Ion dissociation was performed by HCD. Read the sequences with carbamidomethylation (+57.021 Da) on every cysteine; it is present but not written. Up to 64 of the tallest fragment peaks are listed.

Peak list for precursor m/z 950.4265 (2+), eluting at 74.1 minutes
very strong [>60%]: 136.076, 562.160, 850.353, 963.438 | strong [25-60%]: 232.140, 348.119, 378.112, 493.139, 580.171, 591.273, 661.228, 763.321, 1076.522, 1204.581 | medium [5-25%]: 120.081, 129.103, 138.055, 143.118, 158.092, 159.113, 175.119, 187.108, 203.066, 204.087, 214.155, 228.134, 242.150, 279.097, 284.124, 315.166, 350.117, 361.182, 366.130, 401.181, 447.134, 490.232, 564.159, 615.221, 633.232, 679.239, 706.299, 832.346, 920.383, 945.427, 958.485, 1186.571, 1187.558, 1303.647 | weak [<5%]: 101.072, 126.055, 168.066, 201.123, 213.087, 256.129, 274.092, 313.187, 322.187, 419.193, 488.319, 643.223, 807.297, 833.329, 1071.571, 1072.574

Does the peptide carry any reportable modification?
No, none.

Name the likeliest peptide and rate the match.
{"CAYDSVQIISGDTEEGR": "99%"}

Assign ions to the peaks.
y8 850.353
y9 963.438
immonium Y 136.076
int(YDS-H2O) 348.119
y5 591.273
y10 1076.522
y11 1204.581
y7 763.321
y2 232.140
int(YD) 279.097
y11-NH3 1187.558
y3 361.182
int(DS) 203.066
int(YDS) 366.130
y1 175.119
int(QI) 242.150
int(QI-CO) 214.155
y11-H2O 1186.571
b8-NH3 920.383
int(VQ) 228.134
y6 706.299
y12 1303.647
y1-NH3 158.092
int(SV-CO) 159.113
int(SVQ) 315.166
y9-H2O 945.427
y8-H2O 832.346
int(SV) 187.108
int(IS) 201.123
b7-NH3 807.297
y8-NH3 833.329
immonium Q 101.072

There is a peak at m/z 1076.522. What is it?
The ion y10 accounts for m/z 1076.522: the last 10 residues (IISGDTEEGR), charge 1+.

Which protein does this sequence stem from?
Complement C1s subcomponent (C1S, P09871), residues 65 to 81.